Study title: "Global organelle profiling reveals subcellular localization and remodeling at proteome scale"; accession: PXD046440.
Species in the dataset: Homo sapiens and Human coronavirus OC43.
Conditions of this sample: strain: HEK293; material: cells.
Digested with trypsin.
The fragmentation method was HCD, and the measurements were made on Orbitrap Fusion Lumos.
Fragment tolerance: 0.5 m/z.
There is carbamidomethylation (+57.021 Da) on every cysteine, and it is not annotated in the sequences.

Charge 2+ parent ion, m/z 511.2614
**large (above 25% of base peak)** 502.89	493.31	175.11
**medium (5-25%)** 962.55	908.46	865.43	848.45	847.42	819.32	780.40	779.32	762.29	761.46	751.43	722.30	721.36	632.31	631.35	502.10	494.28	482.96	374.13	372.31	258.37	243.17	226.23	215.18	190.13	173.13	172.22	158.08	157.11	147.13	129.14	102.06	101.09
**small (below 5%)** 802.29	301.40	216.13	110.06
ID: RNGFGVSER
P(correct): 99%
Modifications: none; Elemental formula: C42H68N16O14; Theoretical neutral mass: 1020.5101 Da; Bonds covered: 4 of 8; Protein match: Junctophilin-1 (JPH1, Q9HDC5); Position in protein: 290-298; Organism: Homo sapiens; Neutral mass: 1020.508 Da; Residues whose order the peaks leave open: G3-V6, S7-E8
Matched peaks:
129.14 a1
157.11 y1-H2O
175.11 y1
243.17 a2
374.13 y3-NH3
502.10 prec-H2O^2
631.35 b6
751.43 y7
847.42 b8
865.43 y8